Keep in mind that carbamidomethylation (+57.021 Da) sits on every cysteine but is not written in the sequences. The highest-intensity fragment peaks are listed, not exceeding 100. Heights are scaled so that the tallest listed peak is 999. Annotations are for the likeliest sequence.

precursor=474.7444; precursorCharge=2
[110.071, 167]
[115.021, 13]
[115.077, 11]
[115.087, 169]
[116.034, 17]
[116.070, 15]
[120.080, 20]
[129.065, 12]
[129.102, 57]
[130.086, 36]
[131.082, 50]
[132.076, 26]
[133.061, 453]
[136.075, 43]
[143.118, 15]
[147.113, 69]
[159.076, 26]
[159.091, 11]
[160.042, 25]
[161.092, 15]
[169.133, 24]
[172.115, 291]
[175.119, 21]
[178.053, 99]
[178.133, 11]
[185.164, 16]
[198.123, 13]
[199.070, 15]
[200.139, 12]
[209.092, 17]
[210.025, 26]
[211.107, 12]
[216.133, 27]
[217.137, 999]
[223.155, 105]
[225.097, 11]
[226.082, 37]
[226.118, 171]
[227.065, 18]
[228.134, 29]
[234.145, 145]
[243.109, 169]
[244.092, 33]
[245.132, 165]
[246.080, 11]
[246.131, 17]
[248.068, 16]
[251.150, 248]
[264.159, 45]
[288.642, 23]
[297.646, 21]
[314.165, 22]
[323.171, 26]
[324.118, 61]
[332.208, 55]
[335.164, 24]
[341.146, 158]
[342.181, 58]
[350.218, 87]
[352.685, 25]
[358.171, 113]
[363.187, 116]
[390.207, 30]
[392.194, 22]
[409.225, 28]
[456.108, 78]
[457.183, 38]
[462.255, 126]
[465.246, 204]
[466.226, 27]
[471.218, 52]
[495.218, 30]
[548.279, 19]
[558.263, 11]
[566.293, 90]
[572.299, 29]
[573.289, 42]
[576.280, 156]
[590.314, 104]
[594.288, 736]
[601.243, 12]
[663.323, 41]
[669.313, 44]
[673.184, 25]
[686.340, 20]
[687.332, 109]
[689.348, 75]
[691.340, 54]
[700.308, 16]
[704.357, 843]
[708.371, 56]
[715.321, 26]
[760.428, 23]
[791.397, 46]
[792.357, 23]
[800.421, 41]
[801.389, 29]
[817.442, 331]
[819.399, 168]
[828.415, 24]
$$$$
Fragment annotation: {"y1-H2O": 129.102, "y1-NH3": 130.086, "y1": 147.113, "y2-H2O": 216.133, "a2": 217.137, "y2": 234.145, "b2": 245.132, "y6++": 352.685, "y3": 363.187, "y7++": 409.225, "y4": 462.255, "internal-NQVE": 471.218, "y5-H2O": 572.299, "y5-NH3": 573.289, "y5": 590.314, "y6-NH3": 687.332, "y6": 704.357, "y7-NH3": 800.421, "y7": 817.442}
Possible peptides: {"MLNQVESK": "99%"}
Modifications: none; Theoretical neutral mass: 947.4746 Da; Mass error: -0.4 ppm; Backbone bonds with an ion: 7 of 7; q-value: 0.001; Species: Homo sapiens; Termini: one end was not made by the enzyme; Residues the ladder does not order: none

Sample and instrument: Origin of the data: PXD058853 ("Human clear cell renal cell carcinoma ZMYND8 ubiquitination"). The sample comes from Homo sapiens. Recorded for this sample: strain: HEK293T; material: cell lysate immunoprecipitate; genotype: overexpression of tagged ZMYND8, ubiquitin and SPOP. Peptides were generated by digestion with trypsin. These spectra were measured on LTQ Orbitrap Elite. Fragment peaks have been charge-reduced to 1+ wherever their charge could be determined.